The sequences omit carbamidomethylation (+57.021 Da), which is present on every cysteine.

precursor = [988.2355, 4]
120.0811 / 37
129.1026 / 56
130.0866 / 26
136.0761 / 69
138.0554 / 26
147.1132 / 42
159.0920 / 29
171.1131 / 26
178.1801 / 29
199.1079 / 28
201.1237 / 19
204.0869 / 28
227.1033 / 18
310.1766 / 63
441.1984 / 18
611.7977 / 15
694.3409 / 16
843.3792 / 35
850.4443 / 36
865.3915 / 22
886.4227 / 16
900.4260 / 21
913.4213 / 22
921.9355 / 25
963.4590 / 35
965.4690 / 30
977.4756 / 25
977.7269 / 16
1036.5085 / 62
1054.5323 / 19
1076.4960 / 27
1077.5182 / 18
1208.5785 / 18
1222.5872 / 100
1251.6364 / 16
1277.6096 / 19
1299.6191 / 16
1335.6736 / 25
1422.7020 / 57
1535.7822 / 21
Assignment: TPFNQLASTKYPEVDLPTVGSMLSIWADRPSAEYK with a calcium ion in place of two protons (+37.947 Da) (unlocalised) - 40%
Fragment ions: 120.0811 [imm. F], 129.1026 [y1-H2O], 130.0866 [y1-NH3], 136.0761 [imm. Y], 147.1132 [y1], 159.0920 [imm. W], 171.1131 [a2], 199.1079 [b2], 201.1237 [internal TV], 310.1766 [y2], 611.7977 [y10²⁺], 694.3409 [y6], 850.4443 [y7], 865.3915 [b15²⁺], 900.4260 [y24³⁺], 913.4213 [b16-NH3²⁺], 921.9355 [b16²⁺], 965.4690 [y8], 1036.5085 [y9], 1054.5323 [y19²⁺], 1222.5872 [y10], 1251.6364 [b11], 1299.6191 [b24-NH3²⁺], 1335.6736 [y11], 1422.7020 [y12], 1535.7822 [y13]

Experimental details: For digestion, trypsin was used. Instrument = Orbitrap Fusion Lumos; fragmentation = HCD.